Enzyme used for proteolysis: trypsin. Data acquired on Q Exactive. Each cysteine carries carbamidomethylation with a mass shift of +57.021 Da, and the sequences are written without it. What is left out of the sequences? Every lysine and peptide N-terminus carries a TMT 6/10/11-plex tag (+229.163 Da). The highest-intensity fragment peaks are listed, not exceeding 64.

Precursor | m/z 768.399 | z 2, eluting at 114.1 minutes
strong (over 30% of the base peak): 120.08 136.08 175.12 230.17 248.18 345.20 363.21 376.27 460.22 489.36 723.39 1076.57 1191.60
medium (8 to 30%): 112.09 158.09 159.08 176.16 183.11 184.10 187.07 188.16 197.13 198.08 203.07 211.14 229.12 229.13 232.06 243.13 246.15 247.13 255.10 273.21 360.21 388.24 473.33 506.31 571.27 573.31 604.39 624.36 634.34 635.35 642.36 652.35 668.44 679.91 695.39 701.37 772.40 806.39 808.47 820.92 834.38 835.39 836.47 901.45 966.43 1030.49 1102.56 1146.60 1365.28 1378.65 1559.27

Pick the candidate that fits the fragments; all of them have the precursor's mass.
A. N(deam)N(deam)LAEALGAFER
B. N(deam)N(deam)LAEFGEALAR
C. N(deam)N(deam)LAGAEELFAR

Which one? C, N(deam)N(deam)LAGAEELFAR.

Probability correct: 99%
Peak labels: 175.12 [y1], 246.15 [y2], 506.31 [y4], 635.35 [y5], 1076.57 [y10], 1191.60 [y11], 345.20 [b1], 460.22 [b2], 573.31 [b3], 701.37 [b5], 772.40 [b6], 901.45 [b7], 1030.49 [b8], 158.09 [y1-NH3], 229.13 [y2-NH3], 112.09 [imm. R-NH3], 120.08 [imm. F], 230.17 [cleaved tag]